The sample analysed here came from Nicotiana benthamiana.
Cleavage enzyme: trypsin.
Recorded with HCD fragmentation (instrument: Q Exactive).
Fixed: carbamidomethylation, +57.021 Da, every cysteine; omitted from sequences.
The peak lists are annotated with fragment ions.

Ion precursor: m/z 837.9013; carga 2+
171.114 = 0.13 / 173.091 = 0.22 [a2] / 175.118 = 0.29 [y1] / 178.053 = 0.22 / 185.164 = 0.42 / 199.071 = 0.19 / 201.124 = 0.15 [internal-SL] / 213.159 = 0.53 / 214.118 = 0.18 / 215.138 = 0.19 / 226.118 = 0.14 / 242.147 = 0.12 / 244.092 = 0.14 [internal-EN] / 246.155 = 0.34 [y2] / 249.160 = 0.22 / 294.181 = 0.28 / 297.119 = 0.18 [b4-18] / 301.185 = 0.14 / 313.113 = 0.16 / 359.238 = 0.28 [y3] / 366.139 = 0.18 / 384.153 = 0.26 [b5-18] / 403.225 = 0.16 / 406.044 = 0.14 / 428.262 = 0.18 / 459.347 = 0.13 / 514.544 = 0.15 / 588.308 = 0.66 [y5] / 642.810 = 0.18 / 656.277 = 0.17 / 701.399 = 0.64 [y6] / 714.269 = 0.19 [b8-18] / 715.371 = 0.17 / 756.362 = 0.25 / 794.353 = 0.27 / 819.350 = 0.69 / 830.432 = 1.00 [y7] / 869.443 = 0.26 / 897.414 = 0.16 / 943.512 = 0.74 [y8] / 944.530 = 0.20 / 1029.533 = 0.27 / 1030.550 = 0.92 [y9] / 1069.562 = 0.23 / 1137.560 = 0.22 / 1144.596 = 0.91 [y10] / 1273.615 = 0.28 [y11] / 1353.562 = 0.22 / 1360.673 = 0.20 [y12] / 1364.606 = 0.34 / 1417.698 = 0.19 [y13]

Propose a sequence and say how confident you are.
EAGGSENSLEINDLAR, probability 0.99